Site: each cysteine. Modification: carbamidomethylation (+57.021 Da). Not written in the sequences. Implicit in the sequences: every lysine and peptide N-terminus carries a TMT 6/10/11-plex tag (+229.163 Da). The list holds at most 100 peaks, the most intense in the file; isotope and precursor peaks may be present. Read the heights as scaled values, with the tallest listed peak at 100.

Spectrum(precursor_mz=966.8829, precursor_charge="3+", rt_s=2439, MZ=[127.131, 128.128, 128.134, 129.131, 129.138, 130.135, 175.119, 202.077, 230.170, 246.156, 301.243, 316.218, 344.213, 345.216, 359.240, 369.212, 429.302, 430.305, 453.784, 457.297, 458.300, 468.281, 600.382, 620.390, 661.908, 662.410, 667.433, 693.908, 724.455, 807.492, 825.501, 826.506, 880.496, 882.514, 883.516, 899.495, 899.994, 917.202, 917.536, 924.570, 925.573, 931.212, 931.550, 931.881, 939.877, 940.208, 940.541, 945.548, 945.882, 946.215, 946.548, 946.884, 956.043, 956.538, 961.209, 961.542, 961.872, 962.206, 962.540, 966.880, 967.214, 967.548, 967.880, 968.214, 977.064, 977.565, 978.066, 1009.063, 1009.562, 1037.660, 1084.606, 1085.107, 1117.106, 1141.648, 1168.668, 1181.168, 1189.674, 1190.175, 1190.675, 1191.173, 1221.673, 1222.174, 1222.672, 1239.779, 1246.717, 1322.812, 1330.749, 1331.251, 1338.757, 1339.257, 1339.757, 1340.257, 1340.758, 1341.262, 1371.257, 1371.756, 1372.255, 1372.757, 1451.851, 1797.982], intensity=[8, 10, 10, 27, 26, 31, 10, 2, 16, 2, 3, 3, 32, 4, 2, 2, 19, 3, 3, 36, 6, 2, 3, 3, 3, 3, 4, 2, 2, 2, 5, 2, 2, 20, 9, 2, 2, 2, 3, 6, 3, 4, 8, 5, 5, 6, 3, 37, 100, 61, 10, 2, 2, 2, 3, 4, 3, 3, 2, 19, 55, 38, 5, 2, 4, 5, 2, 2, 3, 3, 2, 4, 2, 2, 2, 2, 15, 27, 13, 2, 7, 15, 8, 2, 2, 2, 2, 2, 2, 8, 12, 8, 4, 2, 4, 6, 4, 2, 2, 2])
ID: NIPLGTVISCVEM(ox)KPGQGAILAR 0.99
Modifications: oxidation on M13
Elemental formula: C121[13C]8H222N32[15N]2O36S2
Precursor error: +1.1 ppm
Matched intensity: 84%
Explained peaks: reporter ion = 127.131 | reporter ion = 128.128 | reporter ion = 128.134 | reporter ion = 129.131 | reporter ion = 129.138 | reporter ion = 130.135 | y1 = 175.119 | intact tag = 230.170 | y2 = 246.156 | a1 = 316.218 | b1 = 344.213 | b1 M+1 = 345.216 | y3 = 359.240 | int PLGT = 369.212 | a2 = 429.302 | a2 M+1 = 430.305 | b2 = 457.297 | b2 M+1 = 458.300 | int PLGTV = 468.281 | y6 = 600.382 | y10^2+ = 620.390 | y11-CH4SO^2+ = 661.908 | y11-CH4SO^2+ M+1 = 662.410 | b4 = 667.433 | y11^2+ = 693.908 | b5 = 724.455 | b6-H2O = 807.492 | b6 = 825.501 | b6 M+1 = 826.506 | y9 = 882.514 | y9 M+1 = 883.516 | b7 = 924.570 | b7 M+1 = 925.573 | precursor-CH4SO^3+ = 945.548 | precursor-CH4SO^3+ M+1 = 945.882 | precursor-CH4SO^3+ M+2 = 946.215 | precursor-CH4SO^3+ M+3 = 946.548 | precursor-NH3^3+ = 961.209 | precursor-NH3^3+ M+1 = 961.542 | precursor-NH3^3+ M+2 = 961.872 | precursor-NH3^3+ M+3 = 962.206 | precursor^3+ = 966.880 | precursor^3+ M+1 = 967.214 | precursor^3+ M+2 = 967.548 | precursor^3+ M+3 = 967.880 | b14^2+ = 1009.063 | b14^2+ M+1 = 1009.562 | b8 = 1037.660 | y21-CH4SO^2+ = 1189.674 | y21-CH4SO^2+ M+1 = 1190.175 | y21-CH4SO^2+ M+2 = 1190.675 | y21-CH4SO^2+ M+3 = 1191.173 | y21^2+ = 1221.673 | y21^2+ M+1 = 1222.174 | y21^2+ M+2 = 1222.672 | y10 = 1239.779 | y11-CH4SO = 1322.812 | y12-CH4SO = 1451.851 | y15-CH4SO = 1797.982

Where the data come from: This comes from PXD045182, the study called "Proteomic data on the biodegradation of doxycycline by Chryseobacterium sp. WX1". The sample material stems from Chryseobacterium sp. P567. Sample conditions: strain: WX1; material: cells; time: 24 h; medium: doxycycline degradation medium. Digestion was done with trypsin. For these measurements the instrument was Orbitrap Exploris 480 and fragmentation was done by HCD.